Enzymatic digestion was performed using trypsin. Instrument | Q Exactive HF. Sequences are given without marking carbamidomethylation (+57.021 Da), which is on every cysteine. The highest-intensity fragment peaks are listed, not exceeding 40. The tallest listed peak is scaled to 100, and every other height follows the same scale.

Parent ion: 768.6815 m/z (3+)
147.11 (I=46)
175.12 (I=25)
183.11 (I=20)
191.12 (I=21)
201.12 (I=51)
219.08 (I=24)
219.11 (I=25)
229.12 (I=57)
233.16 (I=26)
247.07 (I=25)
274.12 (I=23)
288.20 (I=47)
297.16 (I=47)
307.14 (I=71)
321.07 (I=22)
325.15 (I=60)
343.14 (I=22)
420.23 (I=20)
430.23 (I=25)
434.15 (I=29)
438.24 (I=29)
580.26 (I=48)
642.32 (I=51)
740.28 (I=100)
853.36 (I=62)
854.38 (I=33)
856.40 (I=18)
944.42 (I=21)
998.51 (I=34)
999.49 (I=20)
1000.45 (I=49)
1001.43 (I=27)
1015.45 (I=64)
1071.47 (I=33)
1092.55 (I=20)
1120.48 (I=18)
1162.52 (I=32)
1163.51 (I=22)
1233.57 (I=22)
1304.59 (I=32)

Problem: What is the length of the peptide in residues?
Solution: Number of residues: 20.

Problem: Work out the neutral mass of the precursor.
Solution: Computed: 2303.023 Da. Method: (m/z − 1.00728) × 3.

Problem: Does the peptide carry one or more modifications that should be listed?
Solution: No modifications to list.

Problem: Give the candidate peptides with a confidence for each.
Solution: IDYGTGHEAAFAAFLCCLCK (confident)

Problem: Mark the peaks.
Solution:
ion	m/z
y1	147.11
y2	307.14
y3	420.23
y4	580.26
y5	740.28
y6	853.36
y7	1000.45
y8	1071.47
b2	229.12
b9	944.42
b10	1015.45
b11	1162.52
b12	1233.57
b13	1304.59
a2	201.12
int(AF-CO)	191.12
int(AF)	219.11
int(LC)	274.12
int(LCC)	434.15

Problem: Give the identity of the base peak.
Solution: Ion y5 is the peak at m/z 740.28: the last 5 residues (CCLCK), charge 1+.